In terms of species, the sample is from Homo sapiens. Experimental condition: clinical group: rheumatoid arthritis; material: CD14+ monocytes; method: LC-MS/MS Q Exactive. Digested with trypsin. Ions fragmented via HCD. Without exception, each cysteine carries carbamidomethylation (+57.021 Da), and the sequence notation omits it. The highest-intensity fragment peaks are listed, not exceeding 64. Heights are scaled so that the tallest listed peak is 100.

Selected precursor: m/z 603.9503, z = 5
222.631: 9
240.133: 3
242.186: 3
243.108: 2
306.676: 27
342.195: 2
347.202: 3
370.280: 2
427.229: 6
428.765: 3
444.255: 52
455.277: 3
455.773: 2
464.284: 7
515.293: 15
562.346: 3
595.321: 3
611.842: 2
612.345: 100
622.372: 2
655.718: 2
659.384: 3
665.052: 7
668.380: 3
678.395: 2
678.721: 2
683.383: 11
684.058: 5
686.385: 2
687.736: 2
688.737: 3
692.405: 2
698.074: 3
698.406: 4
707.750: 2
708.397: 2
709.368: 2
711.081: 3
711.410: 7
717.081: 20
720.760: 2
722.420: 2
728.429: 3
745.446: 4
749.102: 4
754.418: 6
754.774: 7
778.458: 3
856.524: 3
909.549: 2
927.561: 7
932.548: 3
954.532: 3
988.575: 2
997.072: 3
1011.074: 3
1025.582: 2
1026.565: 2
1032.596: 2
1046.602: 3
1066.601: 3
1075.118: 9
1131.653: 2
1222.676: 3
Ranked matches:
1) KIKTQEKAPVKKINQEEVGLAAPAPTAR (confidence 99%)
Elemental formula: C133H231N39O40 | Monoisotopic mass: 3014.7241 Da | Precursor error: -3.0 ppm | Matched intensity: 82% | Bond coverage: 16 of 27 | Source protein: Myeloid cell nuclear differentiation antigen (MNDA, P41218) | Location: 92-119 | Order not fixed by the main ion series: K1-I2, T4-E6, P9-V10, K11-E16, T26-R28
Peaks accounted for:
222.631: 9 <y4++>
240.133: 3 <int. AAP>
242.186: 3 <b2>
243.108: 2 <int. NQ>
306.676: 27 <y6++>
342.195: 2 <y7++>
347.202: 3 <y3>
370.280: 2 <b3>
427.229: 6 <y4-NH3>
428.765: 3 <b7++>
444.255: 52 <y4>
455.277: 3 <b8-H2O++>
455.773: 2 <b8-NH3++>
464.284: 7 <b8++>
515.293: 15 <y5>
562.346: 3 <b10++>
595.321: 3 <y6-NH3>
611.842: 2 <?>
612.345: 100 <y6>
622.372: 2 <?>
655.718: 2 <?>
659.384: 3 <?>
665.052: 7 <b17+++>
668.380: 3 <?>
678.395: 2 <?>
678.721: 2 <?>
683.383: 11 <y7>
684.058: 5 <?>
686.385: 2 <?>
687.736: 2 <?>
688.737: 3 <?>
692.405: 2 <?>
698.074: 3 <b18+++>
698.406: 4 <b18+++ isotope>
707.750: 2 <?>
708.397: 2 <?>
709.368: 2 <?>
711.081: 3 <?>
711.410: 7 <?>
717.081: 20 <b19+++>
720.760: 2 <?>
722.420: 2 <?>
728.429: 3 <b6>
745.446: 4 <?>
749.102: 4 <?>
754.418: 6 <y8>
754.774: 7 <b20+++>
778.458: 3 <b21+++>
856.524: 3 <b7>
909.549: 2 <b8-H2O>
927.561: 7 <b8>
932.548: 3 <b16++>
954.532: 3 <?>
988.575: 2 <?>
997.072: 3 <b17++>
1011.074: 3 <?>
1025.582: 2 <?>
1026.565: 2 <?>
1032.596: 2 <?>
1046.602: 3 <b18++>
1066.601: 3 <b19-NH3++>
1075.118: 9 <b19++>
1131.653: 2 <b20++>
1222.676: 3 <?>